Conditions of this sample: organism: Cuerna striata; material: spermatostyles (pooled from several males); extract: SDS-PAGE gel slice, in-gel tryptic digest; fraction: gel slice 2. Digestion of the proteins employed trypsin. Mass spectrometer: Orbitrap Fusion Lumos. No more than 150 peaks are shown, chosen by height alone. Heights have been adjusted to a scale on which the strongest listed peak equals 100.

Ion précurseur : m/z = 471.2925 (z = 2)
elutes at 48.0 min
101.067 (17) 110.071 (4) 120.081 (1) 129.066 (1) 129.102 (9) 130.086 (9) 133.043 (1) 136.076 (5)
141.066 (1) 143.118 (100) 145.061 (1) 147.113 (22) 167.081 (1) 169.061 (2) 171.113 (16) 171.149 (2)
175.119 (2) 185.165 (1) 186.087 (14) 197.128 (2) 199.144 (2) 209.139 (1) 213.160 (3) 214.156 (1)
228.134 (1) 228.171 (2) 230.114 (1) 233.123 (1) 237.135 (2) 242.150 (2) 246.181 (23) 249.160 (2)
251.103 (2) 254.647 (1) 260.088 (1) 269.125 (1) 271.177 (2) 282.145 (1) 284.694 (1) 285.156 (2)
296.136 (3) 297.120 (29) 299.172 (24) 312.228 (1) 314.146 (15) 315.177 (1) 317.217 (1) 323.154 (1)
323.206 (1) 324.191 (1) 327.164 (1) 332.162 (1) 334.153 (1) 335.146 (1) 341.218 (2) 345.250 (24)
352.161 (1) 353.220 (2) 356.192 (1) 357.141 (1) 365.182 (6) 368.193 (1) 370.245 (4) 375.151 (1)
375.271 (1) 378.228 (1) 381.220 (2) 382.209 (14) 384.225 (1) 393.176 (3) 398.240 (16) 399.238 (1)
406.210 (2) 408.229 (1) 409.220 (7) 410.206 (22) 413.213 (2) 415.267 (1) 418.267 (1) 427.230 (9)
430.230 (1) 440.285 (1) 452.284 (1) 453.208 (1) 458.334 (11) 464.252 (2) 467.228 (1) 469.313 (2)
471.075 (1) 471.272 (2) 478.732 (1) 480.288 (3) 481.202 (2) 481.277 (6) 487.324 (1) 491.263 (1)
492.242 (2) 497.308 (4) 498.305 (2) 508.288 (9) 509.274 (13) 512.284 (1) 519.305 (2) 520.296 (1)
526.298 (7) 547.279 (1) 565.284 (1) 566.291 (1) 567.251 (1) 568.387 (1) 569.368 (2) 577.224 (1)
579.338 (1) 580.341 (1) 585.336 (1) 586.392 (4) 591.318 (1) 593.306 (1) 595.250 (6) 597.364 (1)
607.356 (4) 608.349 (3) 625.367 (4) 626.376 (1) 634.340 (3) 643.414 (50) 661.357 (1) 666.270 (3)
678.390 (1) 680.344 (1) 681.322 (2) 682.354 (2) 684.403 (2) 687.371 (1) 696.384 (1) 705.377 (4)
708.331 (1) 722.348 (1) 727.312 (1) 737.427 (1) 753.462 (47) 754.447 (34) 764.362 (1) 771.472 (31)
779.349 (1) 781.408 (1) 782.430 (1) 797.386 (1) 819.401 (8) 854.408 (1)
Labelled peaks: 143.118 is a(2), 643.414 is y(6), 754.447 is y(7)-NH3, 771.472 is y(7), 345.250 is y(3), 299.172 is b(3), 246.181 is y(2), 147.113 is y(1), 171.113 is b(2), 398.240 is internal GQIV, 314.146 is internal QGQ, 186.087 is internal QG, 458.334 is y(4), 427.230 is internal IQGQ, 129.102 is y(1)-H2O, 130.086 is y(1)-NH3, 586.392 is y(5), 213.160 is internal IV, 242.150 is internal IQ, 569.368 is y(5)-NH3, 228.171 is y(2)-H2O, 341.218 is internal QIV, 271.177 is a(3), 171.149 is internal VV-CO, 199.144 is internal VV, 185.165 is internal IV-CO, 214.156 is internal IQ-CO, 467.228 is b(5)-NH3, 282.145 is b(3)-NH3, 678.390 is b(7)-H2O, 440.285 is internal QIVV, 312.228 is internal IVV, 356.192 is b(4)
Candidate sequences:
* GIQGQIVVK	99%
Calculated monoisotopic mass: 940.5706 Da
Precursor mass error: -0.1 ppm
Intensity explained: 56%
Bond coverage: 7 of 8
Protein match: VWFA domain-containing protein (g.33904, A0A1B6GTQ8)
Position in protein: 221-229